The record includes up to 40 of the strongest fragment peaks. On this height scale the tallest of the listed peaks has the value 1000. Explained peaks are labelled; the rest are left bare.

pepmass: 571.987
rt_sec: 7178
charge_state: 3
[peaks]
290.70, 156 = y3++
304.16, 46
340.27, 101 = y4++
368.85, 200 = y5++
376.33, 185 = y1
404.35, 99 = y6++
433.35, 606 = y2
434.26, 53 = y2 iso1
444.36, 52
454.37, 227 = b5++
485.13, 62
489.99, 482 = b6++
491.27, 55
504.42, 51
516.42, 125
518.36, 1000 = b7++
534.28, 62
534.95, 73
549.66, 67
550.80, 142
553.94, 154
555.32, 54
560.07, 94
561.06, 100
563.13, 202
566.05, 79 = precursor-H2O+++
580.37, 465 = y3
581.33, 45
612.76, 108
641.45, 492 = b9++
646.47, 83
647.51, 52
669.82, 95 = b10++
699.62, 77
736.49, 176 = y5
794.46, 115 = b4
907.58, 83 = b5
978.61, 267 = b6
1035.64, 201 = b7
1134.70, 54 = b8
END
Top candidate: [TMT6plex]-C[Carbamidomethyl]YLQLAGVM[Oxidation]GK[TMT6plex] (almost certain)
Formula: C70[13C]8H130N16[15N]2O20S2
Calculated mass: 1712.9359 Da
Intensity explained: 75%
Cleavages seen: 7 of 10
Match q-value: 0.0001
Protein match: Transformation/transcription domain-associated protein (TRRAP, Q9Y4A5)
Location: 3085-3095
Measured neutral mass: 1712.939 Da
Order not fixed by the main ion series: C1-Q4

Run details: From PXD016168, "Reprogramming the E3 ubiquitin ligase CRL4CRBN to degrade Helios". This sample is of Homo sapiens origin. Sample conditions: run type: fraction series; strain: Jurkat; material: cells; health: T-cell acute lymphoblastic leukemia cell line; time: 4 hours; tmt channels: vehicle (DMSO) x3, ALV1 1 µM, ALV2 1 µM; fraction: 14. The digest was prepared with trypsin. Acquired on Orbitrap Fusion Lumos with CID. Fragment masses are of low resolution, good to about 0.5 m/z.